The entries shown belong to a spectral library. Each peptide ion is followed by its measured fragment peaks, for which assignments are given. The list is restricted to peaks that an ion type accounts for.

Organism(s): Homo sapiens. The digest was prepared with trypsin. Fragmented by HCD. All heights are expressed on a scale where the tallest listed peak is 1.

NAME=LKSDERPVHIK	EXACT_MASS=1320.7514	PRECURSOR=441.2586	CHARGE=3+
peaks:
[110.072]=0.132 <imm. H>
[129.103]=1.000 <y1-H2O>
[130.087]=0.114 <y1-NH3>
[147.113]=0.212 <y1>
[225.160]=0.019 <b2-NH3>
[242.187]=0.120 <b2>
[260.198]=0.128 <y2>
[397.255]=0.027 <y3>
[403.563]=0.075 <y10^3+>
[430.762]=0.067 <y7-H2O^2+>
[435.256]=0.022 <precursor-H2O^3+>
[444.245]=0.085 <b4>
[482.275]=0.034 <int. ERPV>
[497.277]=0.026 <y8^2+>
[531.789]=0.267 <b9^2+>
[540.795]=0.976 <y9^2+>
[593.378]=0.091 <y5>
[595.841]=0.034 <y10-H2O^2+>
[596.333]=0.115 <y10-NH3^2+>
[604.843]=0.531 <y10^2+>
[1080.576]=0.031 <y9>
Estimated confidence: 99%

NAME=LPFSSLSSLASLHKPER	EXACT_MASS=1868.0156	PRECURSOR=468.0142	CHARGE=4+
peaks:
[110.072]=0.365 <imm. H>
[120.082]=0.515 <imm. F>
[147.077]=0.142 <int. SS-CO>
[157.134]=0.151 <int. LA-CO>
[173.129]=0.582 <int. SL-CO>
[175.072]=0.144 <int. SS>
[175.120]=0.641 <y1>
[183.150]=0.233 <a2>
[185.130]=0.176 <int. LA>
[201.124]=0.313 <int. SL>
[207.114]=0.344 <int. FS-CO>
[211.145]=0.152 <b2>
[217.135]=0.369 <int. PF-CO>
[235.108]=0.309 <int. FS>
[245.130]=0.238 <int. PF>
[266.162]=0.178 <int. HK>
[314.149]=0.271 <int. PFS-H2O>
[332.163]=0.384 <int. PFS>
[401.217]=1.000 <y3>
[419.196]=0.146 <int. PFSS>
[427.237]=0.220 <b4-H2O>
[433.749]=0.179 <y7^2+>
[504.286]=0.177 <a5>
[514.269]=0.761 <b5-H2O>
[525.811]=0.196 <y9^2+>
[529.313]=0.608 <y4>
[532.281]=0.808 <b5>
[569.324]=0.212 <y10^2+>
[612.843]=0.250 <y11^2+>
[627.359]=0.236 <b6-H2O>
[645.366]=0.401 <b6>
[666.372]=0.475 <y5>
[714.390]=0.235 <b7-H2O>
[801.413]=0.310 <b8-H2O>
[819.424]=0.135 <b8>
[866.495]=0.133 <y7>
Estimated confidence: 98%